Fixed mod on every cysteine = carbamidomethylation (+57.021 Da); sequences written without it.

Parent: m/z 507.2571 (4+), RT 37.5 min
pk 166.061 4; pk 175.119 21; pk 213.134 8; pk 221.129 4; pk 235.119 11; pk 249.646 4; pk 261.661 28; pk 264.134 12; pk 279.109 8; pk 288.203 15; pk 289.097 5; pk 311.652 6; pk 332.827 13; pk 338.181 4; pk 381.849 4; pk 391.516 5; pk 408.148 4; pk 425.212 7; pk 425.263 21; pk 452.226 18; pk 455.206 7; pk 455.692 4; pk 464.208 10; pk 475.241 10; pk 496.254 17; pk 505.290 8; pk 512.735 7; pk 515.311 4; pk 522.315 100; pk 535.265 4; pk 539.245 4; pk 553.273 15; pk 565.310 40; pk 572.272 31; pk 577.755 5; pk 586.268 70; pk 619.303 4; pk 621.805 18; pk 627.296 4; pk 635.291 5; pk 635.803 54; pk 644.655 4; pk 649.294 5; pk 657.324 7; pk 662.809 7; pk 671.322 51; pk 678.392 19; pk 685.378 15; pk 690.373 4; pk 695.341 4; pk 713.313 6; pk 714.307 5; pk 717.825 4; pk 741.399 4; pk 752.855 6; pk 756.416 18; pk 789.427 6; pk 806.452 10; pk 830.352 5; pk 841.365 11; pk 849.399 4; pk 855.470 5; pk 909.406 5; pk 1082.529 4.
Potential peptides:
1. ARLYFRSGQ[+0.9840]TCYHPIR - toss-up, 45%
2. ARLYFRSGQ[+0.9840]TCYPHIR - long shot, 10%
The order of two neighbouring residues is in doubt.
Measured neutral mass: 2024.999 Da
Annotation, taking the likeliest candidate: y1+ 175.119; y4++ 261.661; y2+ 288.203; y4-NH3+ 505.290; y4+ 522.315; b11-NH3++ 662.809; b11++ 671.322; y5+ 685.378; b12++ 752.855

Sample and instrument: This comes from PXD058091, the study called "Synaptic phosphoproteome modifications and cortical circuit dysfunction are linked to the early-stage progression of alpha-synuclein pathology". This one is from Mus musculus. Sample conditions: strain: C57; material: sensorimotor cortex homogenate; treatment: alpha-synuclein preformed fibrils; time: 3 months post-injection; extract: phosphopeptide enrichment (PolyMAC). Proteins were cut into peptides with trypsin. Note that the data were acquired on Orbitrap Fusion Lumos with HCD fragmentation.